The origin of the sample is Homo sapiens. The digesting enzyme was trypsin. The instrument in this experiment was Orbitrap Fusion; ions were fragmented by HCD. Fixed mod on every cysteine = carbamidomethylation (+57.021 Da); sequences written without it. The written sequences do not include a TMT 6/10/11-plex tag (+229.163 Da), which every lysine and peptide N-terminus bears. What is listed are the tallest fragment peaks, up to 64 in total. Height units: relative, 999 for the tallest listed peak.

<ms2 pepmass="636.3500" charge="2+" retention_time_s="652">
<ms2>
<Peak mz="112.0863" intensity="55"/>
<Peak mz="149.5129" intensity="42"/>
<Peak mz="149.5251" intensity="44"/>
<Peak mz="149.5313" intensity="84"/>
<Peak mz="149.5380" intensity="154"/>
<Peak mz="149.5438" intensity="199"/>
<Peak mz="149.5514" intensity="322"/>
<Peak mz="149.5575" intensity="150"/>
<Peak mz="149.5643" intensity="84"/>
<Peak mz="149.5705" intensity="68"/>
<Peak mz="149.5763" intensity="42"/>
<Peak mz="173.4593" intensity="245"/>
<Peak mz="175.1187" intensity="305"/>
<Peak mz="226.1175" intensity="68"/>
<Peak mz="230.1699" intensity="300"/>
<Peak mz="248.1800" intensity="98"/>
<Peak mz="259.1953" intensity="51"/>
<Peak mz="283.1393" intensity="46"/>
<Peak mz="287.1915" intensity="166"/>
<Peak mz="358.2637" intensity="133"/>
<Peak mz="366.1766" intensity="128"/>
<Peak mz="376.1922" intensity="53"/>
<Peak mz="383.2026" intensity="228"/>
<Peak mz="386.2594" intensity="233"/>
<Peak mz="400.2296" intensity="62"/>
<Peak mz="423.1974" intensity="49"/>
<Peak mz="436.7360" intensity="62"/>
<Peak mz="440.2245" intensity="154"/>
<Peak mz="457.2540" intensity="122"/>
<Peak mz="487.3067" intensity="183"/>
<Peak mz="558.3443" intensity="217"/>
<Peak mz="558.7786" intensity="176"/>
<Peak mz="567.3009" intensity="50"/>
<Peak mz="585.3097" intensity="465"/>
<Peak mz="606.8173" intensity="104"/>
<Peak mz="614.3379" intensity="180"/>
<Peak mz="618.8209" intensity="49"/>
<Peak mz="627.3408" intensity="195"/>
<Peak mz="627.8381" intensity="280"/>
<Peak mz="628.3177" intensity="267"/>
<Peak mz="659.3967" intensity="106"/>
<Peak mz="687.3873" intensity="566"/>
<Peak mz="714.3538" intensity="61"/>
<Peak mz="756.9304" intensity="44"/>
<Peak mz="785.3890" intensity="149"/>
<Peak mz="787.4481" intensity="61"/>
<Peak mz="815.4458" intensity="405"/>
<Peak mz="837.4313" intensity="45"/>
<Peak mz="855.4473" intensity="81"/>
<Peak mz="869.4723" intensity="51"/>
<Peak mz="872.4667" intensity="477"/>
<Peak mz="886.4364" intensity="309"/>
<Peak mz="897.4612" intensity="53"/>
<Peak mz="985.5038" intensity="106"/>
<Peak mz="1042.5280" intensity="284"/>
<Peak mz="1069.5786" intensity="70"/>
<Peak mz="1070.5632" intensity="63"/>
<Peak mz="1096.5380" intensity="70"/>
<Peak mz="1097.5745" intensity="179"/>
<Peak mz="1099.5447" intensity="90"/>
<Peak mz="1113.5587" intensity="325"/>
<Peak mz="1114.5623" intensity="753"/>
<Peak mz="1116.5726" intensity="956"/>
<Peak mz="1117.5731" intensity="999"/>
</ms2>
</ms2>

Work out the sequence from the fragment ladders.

The 2+ precursor at m/z 636.3500 corresponds to a neutral mass of 1270.685 Da.

From a start of water plus a proton (19.018), the y ions read from the C-terminal end:
y1 175.1187: +156.1009 = R
y3 400.2296: +225.1109 = a gap that could be P + Q
y4 457.2540: +57.0244 = G
y5 585.3097: +128.0557 = Q
y6 714.3538: +129.0441 = E
y7 785.3890: +71.0352 = A
y8 886.4364: +101.0474 = T
y9 985.5038: +99.0674 = V
Intact peptide (MH+) less the final y ion: 286.19 = G with the terminal +229.16

b ladder, read from the N-terminal end, beginning with a proton (1.007):
b1 287.1915: +286.1842 = G with the terminal +229.16
b2 386.2594: +99.0679 = V
b3 487.3067: +101.0473 = T
b4 558.3443: +71.0376 = A
b5 687.3873: +129.0430 = E
b6 815.4458: +128.0585 = Q
b7 872.4667: +57.0209 = G
b9 1097.5745: +225.1078 = a gap that could be P + Q
The whole peptide (MH+ - H2O) lies 156.11 above the last b ion, matching R

Reading, N- to C-terminus: GVTAEQG[225.1078 Da]R (unresolved stretches are given as masses).

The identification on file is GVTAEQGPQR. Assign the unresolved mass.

Gap 225.1078 -> PQ (225.111)
Its calculated mass is 1270.683 Da, and the precursor gives 1270.685.

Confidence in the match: confident, 99%
Annotation:
112.09	immonium R-NH3
175.12	y1
226.12	int. PQ
230.17	cleaved tag
259.20	a1
283.14	int. QGP
287.19	b1
358.26	a2
383.20	y3-NH3
386.26	b2
400.23	y3
440.22	y4-NH3
457.25	y4
487.31	b3
558.34	b4
585.31	y5
627.34	precursor-H2O^2
627.84	precursor-NH3^2
659.40	a5
687.39	b5
714.35	y6
785.39	y7
787.45	a6
815.45	b6
855.45	b7-NH3
872.47	b7
886.44	y8
985.50	y9
1069.58	a9
1097.57	b9